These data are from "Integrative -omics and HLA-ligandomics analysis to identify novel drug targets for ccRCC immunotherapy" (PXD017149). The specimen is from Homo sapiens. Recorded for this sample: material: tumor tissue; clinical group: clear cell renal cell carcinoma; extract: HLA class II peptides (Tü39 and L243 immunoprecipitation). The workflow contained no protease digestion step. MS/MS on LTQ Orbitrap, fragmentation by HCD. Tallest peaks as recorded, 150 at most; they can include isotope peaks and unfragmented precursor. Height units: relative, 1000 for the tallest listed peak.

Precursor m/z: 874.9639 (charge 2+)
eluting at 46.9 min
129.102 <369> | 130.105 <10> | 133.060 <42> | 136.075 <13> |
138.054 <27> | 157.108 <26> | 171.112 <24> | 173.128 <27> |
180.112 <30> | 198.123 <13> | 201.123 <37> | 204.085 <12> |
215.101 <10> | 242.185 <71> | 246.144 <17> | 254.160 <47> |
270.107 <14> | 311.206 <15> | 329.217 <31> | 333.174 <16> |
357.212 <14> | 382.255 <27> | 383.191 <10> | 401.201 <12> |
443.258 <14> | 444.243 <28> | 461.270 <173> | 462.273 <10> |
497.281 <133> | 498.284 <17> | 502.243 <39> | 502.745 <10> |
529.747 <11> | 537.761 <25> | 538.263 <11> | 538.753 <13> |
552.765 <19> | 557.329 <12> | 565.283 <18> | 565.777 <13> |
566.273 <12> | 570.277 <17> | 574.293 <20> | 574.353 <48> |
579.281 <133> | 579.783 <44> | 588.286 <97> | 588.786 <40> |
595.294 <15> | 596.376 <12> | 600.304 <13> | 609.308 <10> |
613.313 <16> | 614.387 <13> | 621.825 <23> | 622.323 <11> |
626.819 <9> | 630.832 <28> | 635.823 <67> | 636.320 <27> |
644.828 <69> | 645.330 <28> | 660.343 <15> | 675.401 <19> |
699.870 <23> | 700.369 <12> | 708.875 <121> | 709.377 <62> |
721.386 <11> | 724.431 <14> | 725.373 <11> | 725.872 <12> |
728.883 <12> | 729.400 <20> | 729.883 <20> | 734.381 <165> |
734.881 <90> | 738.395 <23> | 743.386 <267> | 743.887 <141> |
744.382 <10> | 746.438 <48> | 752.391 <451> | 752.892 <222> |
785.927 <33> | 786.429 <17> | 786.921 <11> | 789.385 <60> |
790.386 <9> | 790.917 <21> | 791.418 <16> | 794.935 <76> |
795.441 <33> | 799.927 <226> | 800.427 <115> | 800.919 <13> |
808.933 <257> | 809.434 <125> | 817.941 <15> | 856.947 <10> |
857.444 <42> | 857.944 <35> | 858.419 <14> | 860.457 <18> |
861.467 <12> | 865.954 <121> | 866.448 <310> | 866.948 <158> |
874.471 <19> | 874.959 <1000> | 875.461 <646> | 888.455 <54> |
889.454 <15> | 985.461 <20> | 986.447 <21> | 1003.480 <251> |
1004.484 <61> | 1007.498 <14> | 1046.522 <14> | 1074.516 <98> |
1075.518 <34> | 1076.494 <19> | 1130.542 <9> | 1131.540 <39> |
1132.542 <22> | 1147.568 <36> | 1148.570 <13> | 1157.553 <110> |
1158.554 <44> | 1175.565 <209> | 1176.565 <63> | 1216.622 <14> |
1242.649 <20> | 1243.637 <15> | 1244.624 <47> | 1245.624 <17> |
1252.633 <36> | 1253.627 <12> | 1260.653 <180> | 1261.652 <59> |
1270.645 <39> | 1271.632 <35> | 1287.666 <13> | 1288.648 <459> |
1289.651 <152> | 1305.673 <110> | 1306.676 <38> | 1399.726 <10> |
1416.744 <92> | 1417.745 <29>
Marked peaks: 133.060 [y1 +N], 246.144 [y2 +L], 333.174 [y3 +S], 461.270 [y4 +K], 574.353 [y5 +L], 675.401 [y6 +T], 746.438 [y7 +A], 1252.633 [y11], 626.819 [y11++], 254.160 [b2 +RP], 382.255 [b3 +K], 497.281 [b4 +D], 660.343 [b5 +Y], 789.385 [b6 +E], 888.455 [b7 +V], 1003.480 [b8 +D], 502.243 [b8++], 1074.516 [b9 +A], 537.761 [b9++], 1175.565 [b10 +T], 588.286 [b10++], 1288.648 [b11 +L], 644.828 [b11++], 1416.744 [b12 +K], 708.875 [b12++], 752.391 [b13++ +S], 808.933 [b14++ +L], 443.258 [y4-H2O], 444.243 [y4-NH3], 557.329 [y5-NH3], 985.461 [b8-H2O], 986.447 [b8-NH3], 1157.553 [b10-H2O], 579.281 [b10-H2O++], 1270.645 [b11-H2O], 1271.632 [b11-NH3], 635.823 [b11-H2O++], 1399.726 [b12-NH3], 699.870 [b12-H2O++], 743.386 [b13-H2O++], 799.927 [b14-H2O++], 860.457 [a7], 1046.522 [a9], 1147.568 [a10], 1260.653 [a11], 865.954 [parent-H2O++], 866.448 [parent-NH3++], 874.959 [parent++], 173.128 [internal-SL-CO], 201.123 [internal-SL], 215.101 [internal-VD], 242.185 [internal-LK], 311.206 [internal-LKS-H2O], 329.217 [internal-LKS], 401.201 [internal-DATL], 136.075 [Y immonium], 462.273 [y4 isotope], 498.284 [b4 isotope], 502.745 [b8++ isotope], 538.263 [b9++ isotope], 579.783 [b10-H2O++ isotope], 588.786 [b10++ isotope], 636.320 [b11-H2O++ isotope], 645.330 [b11++ isotope], 700.369 [b12-H2O++ isotope], 709.377 [b12++ isotope], 743.887 [b13-H2O++ isotope], 744.382 [b13-H2O++ 2nd isotope], 752.892 [b13++ isotope], 790.386 [b6 isotope], 800.427 [b14-H2O++ isotope], 809.434 [b14++ isotope], 861.467 [a7 isotope], 866.948 [parent-NH3++ isotope], 875.461 [parent++ isotope], 889.454 [b7 isotope], 1004.484 [b8 isotope], 1075.518 [b9 isotope], 1148.570 [a10 isotope], 1158.554 [b10-H2O isotope], 1176.565 [b10 isotope], 1253.627 [y11 isotope], 1261.652 [a11 isotope], 1289.651 [b11 isotope], 1417.745 [b12 isotope]
Best hit: RPKDYEVDATLKSLN
How sure: 99%
Chemical formula: C76H125N21O26; Calculated monoisotopic mass: 1747.9105 Da; Precursor mass error: +1.6 ppm; Share of listed intensity explained: 81%; Bonds covered: 13 of 14; Measured neutral mass: 1747.913 Da